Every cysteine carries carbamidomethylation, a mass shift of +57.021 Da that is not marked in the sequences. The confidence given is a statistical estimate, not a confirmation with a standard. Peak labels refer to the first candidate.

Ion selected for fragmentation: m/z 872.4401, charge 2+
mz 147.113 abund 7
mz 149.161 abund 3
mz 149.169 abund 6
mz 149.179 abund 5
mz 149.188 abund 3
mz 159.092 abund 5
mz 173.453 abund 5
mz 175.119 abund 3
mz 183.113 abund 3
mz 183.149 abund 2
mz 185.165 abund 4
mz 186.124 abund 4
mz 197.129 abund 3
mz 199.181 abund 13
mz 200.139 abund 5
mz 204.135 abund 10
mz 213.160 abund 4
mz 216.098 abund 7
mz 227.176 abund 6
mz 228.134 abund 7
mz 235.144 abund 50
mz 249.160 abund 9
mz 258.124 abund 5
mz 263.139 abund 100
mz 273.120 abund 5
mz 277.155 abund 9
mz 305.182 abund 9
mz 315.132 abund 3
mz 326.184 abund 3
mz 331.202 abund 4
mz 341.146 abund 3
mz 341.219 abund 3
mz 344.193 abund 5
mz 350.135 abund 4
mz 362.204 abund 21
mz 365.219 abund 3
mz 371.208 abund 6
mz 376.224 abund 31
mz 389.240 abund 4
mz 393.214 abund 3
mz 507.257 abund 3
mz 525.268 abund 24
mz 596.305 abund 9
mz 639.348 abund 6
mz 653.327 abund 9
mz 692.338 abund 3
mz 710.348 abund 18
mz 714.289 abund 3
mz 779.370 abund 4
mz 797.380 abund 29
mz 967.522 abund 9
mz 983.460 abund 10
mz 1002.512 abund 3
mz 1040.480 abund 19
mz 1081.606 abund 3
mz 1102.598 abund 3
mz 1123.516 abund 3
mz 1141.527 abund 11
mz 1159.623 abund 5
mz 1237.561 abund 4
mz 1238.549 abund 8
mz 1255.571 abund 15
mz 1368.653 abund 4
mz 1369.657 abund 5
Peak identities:
y1 147.113
y2 204.135
y3 305.182
y4 362.204
y5 525.268
y6 596.305
y7 653.327
y8 710.348
y9 797.380
y10 983.460
y11 1040.480
y12 1141.527
y13 1255.571
y14 1368.653
b2 263.139
b3 376.224
y2-H2O 186.124
y4-H2O 344.193
y5-H2O 507.257
y8-H2O 692.338
y9-H2O 779.370
y12-H2O 1123.516
y13-H2O 1237.561
y13-NH3 1238.549
a2 235.144
internal LI-CO 199.181
internal IN-CO 200.139
internal NT 216.098
internal LI 227.176
internal IN 228.134
internal YL-CO 249.160
internal NTG 273.120
internal YL 277.155
internal LIN 341.219
W immonium 159.092
y14 iso1 1369.657
ID: VYLINTGWSGGAYGTGK
Confidence: 0.99
Other possibilities: none
Error: +1.6 ppm
Bonds covered: 15 of 16
Organism: Fusobacterium nucleatum
Precursor neutral mass: 1742.866 Da

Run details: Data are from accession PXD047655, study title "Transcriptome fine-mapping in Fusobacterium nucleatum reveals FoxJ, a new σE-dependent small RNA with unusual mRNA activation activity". In terms of species, the sample is from Fusobacterium nucleatum subsp. nucleatum ATCC 23726. Experimental condition: strain: ATCC 23726; material: cells; genome: NZ_CP028109.1. Protein cleavage by trypsin. MS instrument: Orbitrap Fusion | fragmentation: HCD.